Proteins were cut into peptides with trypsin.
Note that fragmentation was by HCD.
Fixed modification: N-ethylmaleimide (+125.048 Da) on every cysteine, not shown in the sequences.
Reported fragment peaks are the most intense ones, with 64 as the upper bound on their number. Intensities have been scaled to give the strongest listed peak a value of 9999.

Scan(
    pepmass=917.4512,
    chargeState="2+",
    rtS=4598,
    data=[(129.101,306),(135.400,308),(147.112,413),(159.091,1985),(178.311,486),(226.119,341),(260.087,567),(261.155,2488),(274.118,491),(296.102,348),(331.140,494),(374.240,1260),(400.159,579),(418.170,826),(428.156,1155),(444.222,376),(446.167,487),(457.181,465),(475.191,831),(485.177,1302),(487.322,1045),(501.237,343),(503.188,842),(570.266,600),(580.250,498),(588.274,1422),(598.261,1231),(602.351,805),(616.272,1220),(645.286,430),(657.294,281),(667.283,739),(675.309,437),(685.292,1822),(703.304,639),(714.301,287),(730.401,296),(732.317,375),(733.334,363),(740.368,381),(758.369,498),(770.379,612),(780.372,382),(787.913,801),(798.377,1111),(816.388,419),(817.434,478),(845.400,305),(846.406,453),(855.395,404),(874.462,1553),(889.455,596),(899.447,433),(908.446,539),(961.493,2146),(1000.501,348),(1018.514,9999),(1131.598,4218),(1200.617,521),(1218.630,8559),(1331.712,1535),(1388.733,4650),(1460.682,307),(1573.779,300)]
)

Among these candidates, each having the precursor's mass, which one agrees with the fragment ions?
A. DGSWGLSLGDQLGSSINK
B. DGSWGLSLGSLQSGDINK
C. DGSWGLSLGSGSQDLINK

Best fit: C
Matched b and y ions: 18 for A, 19 for B and 21 for C.

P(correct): 99%
Matched peaks: {"1018.514": "y10+", "1218.630": "y12+", "1388.733": "y14+", "1131.598": "y11+", "261.155": "y2+", "961.493": "y9+", "159.091": "immonium W", "685.292": "b7-H2O+", "874.462": "y8+", "1331.712": "y13+", "588.274": "a6+", "485.177": "b5-H2O+", "374.240": "y3+", "598.261": "b6-H2O+", "616.272": "b6+", "428.156": "b4-H2O+", "798.377": "b8-H2O+", "487.322": "y4+", "503.188": "b5+", "475.191": "a5+", "418.170": "a4+", "602.351": "y5+", "787.913": "y15++", "703.304": "b7+", "260.087": "b3+", "908.446": "precursor-H2O++", "1200.617": "y12-H2O+", "331.140": "int GSW", "274.118": "int SW", "446.167": "b4+", "817.434": "y7+", "675.309": "a7+", "816.388": "b8+", "147.112": "y1+", "855.395": "b9-H2O+", "444.222": "int SWGL", "1000.501": "y10-H2O+", "129.101": "y1-H2O+", "730.401": "y6+"}